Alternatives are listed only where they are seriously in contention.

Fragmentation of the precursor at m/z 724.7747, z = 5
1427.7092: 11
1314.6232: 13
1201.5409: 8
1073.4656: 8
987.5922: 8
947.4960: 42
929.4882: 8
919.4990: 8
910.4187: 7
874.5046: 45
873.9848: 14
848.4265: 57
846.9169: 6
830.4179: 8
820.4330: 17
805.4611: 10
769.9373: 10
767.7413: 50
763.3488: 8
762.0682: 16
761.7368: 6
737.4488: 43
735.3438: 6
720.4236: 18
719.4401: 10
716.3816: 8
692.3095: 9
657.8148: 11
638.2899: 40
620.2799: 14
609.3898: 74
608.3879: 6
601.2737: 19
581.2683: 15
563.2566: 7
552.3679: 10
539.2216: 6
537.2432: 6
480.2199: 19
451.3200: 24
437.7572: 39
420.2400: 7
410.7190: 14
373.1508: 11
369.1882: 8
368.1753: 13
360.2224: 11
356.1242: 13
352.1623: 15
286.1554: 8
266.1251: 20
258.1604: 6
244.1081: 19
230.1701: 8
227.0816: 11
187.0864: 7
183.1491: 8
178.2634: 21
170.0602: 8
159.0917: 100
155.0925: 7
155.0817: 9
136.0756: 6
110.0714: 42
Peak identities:
451.3200,y1
552.3679,y2
609.3898,y3
737.4488,y4
874.5046,y5
437.7572,y5(2+)
987.5922,y6
769.9373,y10(2+)
805.4611,y11(2+)
873.9848,y12(2+)
716.3816,y16(3+)
767.7413,y18(3+)
352.1623,b3
480.2199,b4
581.2683,b5
638.2899,b6
735.3438,b7
368.1753,b7(2+)
848.4265,b8
947.4960,b9
719.4401,y4-H2O
720.4236,y4-NH3
360.2224,y4-H2O(2+)
563.2566,b5-H2O
620.2799,b6-H2O
830.4179,b8-H2O
929.4882,b9-H2O
820.4330,a8
919.4990,a9
155.0817,int GP
244.1081,int WG
258.1604,int VW-CO
266.1251,int HQ
286.1554,int VW
373.1508,int WGE
110.0714,imm(H)
136.0756,imm(Y)
159.0917,imm(W)
Best hit: VDHQTGPIVWGEPGTNGQHAFYQLIHQGTK(+304.21)
Conf.: very high, 99%
Elemental formula: C157[13C]7H244N44[15N]2O47; Precursor error: +2.2 ppm; Intensity explained: 77%; Cleavages seen: 18 of 29; From protein: Glucose-6-phosphate isomerase (Gpi, P06745); Neutral mass: 3618.837 Da; Residues the ladder does not order: V1-H3, W10-E12, P13-G14, T15-Q18, F21-L24

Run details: The sample originates from Mus musculus. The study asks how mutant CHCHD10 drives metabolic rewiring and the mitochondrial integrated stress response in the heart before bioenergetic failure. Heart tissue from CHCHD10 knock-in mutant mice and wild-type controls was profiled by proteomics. Recorded for this sample: material: heart. Cleavage enzyme: trypsin. Acquired on Orbitrap Fusion Lumos with HCD.